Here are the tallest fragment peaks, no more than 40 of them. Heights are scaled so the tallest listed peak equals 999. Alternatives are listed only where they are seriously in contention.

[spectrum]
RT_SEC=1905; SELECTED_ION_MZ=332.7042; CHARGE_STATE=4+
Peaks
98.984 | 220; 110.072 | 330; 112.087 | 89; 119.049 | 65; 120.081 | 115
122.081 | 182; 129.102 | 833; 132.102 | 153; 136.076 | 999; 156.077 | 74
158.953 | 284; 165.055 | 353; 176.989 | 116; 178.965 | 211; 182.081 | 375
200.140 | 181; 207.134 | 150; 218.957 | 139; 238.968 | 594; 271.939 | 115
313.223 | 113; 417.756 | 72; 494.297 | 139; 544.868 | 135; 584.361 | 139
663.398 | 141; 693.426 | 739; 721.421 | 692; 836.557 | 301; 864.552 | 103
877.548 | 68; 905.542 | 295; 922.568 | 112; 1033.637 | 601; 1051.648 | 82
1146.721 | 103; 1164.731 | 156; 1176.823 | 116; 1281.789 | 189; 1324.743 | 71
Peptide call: RTLRGHLAKIY [99%]
Modifications: none
Chemical formula: C60H102N20O14
Theoretical neutral mass: 1326.7884 Da
Bond coverage: 6 of 10
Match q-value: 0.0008
Residues whose order the peaks leave open: R1-G5
Ion assignments: imm(H) 110.072 | imm(R-NH3) 112.087 | imm(Y) 136.076 | y1 182.081 | internal-LAK 313.223 | b7++ 417.756 | y4 494.297 | b5 584.361 | a6 693.426 | b6 721.421 | a8 877.548 | b8 905.542 | b9 1033.637 | b10 1146.721

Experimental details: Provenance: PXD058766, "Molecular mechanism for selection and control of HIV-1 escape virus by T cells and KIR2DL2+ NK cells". The study's record names Homo sapiens and Human immunodeficiency virus 1. Recorded for this sample: strain: CD4.221-C*12:02; material: B lymphoblastoid cells; treatment: HIV-1 NL4-3 PolV472A infection; genotype: virus Pol V472A mutant; time: 3 days post infection; extract: HLA class I peptides (W6/32 immunoprecipitation); fraction: odd fraction pool. Protease treatment was omitted before the peptides were measured. The instrument in this experiment was Q Exactive HF.